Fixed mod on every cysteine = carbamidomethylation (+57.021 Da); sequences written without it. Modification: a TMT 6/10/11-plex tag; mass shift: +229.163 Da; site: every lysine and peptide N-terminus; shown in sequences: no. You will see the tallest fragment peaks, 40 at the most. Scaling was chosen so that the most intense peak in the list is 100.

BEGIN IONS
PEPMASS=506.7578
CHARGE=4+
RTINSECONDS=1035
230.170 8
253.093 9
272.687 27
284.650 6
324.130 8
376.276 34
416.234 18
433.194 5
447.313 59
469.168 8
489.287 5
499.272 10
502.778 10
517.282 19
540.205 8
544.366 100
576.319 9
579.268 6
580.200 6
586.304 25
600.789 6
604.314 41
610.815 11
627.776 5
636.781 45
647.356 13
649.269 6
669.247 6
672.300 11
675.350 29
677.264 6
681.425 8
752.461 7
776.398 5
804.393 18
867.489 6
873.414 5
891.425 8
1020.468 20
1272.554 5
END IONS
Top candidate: GETSAESEHDAHPAK [confident, 99%]
Precursor error: +0.4 ppm
Intensity explained: 92%
Cleavages seen: 13 of 14
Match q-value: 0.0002
From protein: Na(+)/H(+) exchange regulatory cofactor NHE-RF3 (Pdzk1, Q9JIL4)
Position in protein: 486-500
Organism: Mus musculus
Residues the ladder does not order: G1-E2
Fragment ions:
ion	m/z
y1+	376.28
y2+	447.31
y3+	544.37
y3++	272.69
y4+	681.43
y5+	752.46
y6+	867.49
y7++	502.78
y9++	610.82
b2+	416.23
b3+	517.28
b4+	604.31
b5+	675.35
b6+	804.39
b7+	891.43
b8+	1020.47
b9++	579.27
b10+	1272.55
b10++	636.78
b11++	672.30
b3-H2O+	499.27
b4-H2O+	586.30
b7-H2O+	873.41
b10-H2O++	627.78
a3+	489.29
a4+	576.32
a5+	647.36
a6+	776.40
int HD	253.09
int HDA	324.13
int SEHD	469.17
cleaved tag	230.17

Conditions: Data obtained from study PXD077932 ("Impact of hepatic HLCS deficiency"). Sample from Mus musculus. The digest was prepared with trypsin. Instrument = Orbitrap Fusion Lumos; fragmentation = HCD.